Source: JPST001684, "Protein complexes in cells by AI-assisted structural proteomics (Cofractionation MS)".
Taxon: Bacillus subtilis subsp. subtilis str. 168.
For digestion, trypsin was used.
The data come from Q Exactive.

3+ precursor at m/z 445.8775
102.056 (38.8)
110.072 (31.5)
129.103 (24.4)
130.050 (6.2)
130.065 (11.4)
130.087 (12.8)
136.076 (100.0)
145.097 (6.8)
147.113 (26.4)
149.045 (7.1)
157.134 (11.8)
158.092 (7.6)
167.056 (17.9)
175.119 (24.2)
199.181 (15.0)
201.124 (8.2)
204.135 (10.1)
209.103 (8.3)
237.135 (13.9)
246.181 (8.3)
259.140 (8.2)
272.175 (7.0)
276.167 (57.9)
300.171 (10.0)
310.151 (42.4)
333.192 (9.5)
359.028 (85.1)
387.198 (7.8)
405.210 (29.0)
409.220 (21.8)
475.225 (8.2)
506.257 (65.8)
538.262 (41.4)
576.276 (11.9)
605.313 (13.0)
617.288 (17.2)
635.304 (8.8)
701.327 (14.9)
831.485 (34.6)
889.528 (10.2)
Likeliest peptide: TAHVEYETETR, firm, 99%
Theoretical neutral mass: 1334.6103 Da; Error: +0.3 ppm; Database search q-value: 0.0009; Source protein: Elongation factor Tu (tuf, P33166); Residues: 66-76; Species: Bacillus subtilis; Observed mass: 1334.611 Da; Residues whose order the peaks leave open: T1-H3
Peaks accounted for: 102.056 [imm E] | 110.072 [imm H] | 136.076 [imm Y] | 145.097 [a2] | 158.092 [y1-NH3] | 175.119 [y1] | 209.103 [int. AH] | 237.135 [int. HV] | 259.140 [y2-NH3] | 276.167 [y2] | 310.151 [b3] | 387.198 [y3-H2O] | 405.210 [y3] | 409.220 [b4] | 506.257 [y4] | 538.262 [b5] | 617.288 [y5-H2O] | 635.304 [y5] | 701.327 [b6]